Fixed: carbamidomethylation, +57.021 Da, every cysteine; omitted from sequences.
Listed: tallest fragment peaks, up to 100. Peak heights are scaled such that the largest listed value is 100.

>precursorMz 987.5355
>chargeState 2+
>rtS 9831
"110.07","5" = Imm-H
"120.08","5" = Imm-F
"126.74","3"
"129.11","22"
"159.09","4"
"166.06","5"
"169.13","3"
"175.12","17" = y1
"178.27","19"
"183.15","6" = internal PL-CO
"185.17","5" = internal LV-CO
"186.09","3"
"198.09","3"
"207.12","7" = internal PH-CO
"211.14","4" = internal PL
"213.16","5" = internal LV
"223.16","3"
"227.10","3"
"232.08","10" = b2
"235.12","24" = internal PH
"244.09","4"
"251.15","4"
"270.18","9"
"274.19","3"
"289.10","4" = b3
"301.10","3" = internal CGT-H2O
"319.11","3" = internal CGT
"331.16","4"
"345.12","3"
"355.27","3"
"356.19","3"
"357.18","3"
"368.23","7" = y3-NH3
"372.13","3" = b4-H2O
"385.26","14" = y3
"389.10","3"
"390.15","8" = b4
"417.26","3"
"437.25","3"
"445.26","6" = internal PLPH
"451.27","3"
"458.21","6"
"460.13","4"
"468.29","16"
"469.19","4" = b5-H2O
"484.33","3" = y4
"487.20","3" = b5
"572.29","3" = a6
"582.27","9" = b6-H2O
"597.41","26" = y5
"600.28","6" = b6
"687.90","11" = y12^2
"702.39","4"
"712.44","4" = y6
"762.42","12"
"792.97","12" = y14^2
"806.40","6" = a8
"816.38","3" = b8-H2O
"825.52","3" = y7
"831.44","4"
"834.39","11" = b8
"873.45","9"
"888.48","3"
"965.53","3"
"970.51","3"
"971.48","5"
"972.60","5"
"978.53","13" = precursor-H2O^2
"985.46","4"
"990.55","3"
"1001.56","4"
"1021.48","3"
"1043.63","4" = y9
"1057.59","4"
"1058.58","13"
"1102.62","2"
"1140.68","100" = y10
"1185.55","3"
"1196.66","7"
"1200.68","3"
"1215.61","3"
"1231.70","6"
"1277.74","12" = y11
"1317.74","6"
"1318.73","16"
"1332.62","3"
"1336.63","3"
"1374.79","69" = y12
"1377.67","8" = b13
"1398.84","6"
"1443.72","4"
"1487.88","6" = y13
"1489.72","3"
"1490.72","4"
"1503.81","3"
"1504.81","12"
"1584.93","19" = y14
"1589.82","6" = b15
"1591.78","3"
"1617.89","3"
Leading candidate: ACGTPLPHPAFLDLVPIR
Estimated probability: 99%
Molecular formula: C91H144N24O23S
Monoisotopic mass: 1973.0557 Da
Matched intensity: 60%
Backbone bonds with an ion: 14 of 17
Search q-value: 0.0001
Precursor neutral mass: 1973.056 Da
Order not fixed by the main ion series: A1-C2, A10-F11, P16-I17

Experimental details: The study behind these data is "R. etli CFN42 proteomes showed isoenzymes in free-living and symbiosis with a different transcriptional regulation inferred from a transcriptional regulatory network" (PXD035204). The sample originates from Rhizobium etli CFN 42. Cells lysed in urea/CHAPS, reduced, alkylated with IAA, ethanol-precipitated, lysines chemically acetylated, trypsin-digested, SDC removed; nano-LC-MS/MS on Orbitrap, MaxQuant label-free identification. The sample: strain: CFN42; material: free-living cells; setting: free-living culture; time: 6 h growth; medium: minimal medium with ammonium chloride and succinate. Proteins were digested with trypsin. Run on LTQ, fragmented with HCD.